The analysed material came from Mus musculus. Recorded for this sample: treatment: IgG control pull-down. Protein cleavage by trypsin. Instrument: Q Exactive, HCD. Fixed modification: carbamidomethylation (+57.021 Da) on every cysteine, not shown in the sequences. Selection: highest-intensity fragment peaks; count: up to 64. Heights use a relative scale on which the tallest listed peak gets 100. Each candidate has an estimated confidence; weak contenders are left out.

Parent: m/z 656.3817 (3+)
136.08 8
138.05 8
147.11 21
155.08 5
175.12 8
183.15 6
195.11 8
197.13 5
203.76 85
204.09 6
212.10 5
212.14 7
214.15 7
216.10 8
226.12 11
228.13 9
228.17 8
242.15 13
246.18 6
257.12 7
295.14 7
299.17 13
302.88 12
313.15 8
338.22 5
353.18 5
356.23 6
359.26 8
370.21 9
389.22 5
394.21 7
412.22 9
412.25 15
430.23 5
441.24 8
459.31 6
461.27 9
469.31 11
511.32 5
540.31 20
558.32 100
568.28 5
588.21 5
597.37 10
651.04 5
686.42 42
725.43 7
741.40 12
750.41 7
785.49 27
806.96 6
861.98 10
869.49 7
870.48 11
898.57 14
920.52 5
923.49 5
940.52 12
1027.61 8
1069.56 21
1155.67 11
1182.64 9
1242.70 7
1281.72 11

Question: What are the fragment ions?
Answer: 147.11: y1; 246.18: y2; 461.27: y5; 558.32: y6; 686.42: y7; 785.49: y8; 898.57: y9; 1027.61: y10; 1155.67: y12; 1242.70: y13; 870.48: y17²⁺; 228.17: b2; 356.23: b3; 469.31: b4; 597.37: b5; 725.43: b6; 869.49: b8; 940.52: b9; 1069.56: b10; 1182.64: b11; 1281.72: b12; 540.31: y6-H2O; 741.40: y15-NH3²⁺; 861.98: y17-NH3²⁺; 338.22: b3-H2O; 923.49: b9-NH3; 155.08: int PG; 214.15: int QL-CO; 216.10: int QS; 226.12: int PGA; 228.13: int VQ; 242.15: int QL; 257.12: int QQ; 313.15: int PGAS; 370.21: int QLQ; 412.22: int PGASV

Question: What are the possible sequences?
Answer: KVQLQQSGAELVKPGASVK (0.99)

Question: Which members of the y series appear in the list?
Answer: y1, y2, y5, y6, y7, y8, y9, y10, y12, y13 and y17.

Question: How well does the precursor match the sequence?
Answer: Calculation gives m/z 656.3810, hence an error of +1.1 ppm.

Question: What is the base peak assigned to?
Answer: You are looking at y6 at m/z 558.32, which corresponds to the last 6 residues (PGASVK), charge 1+.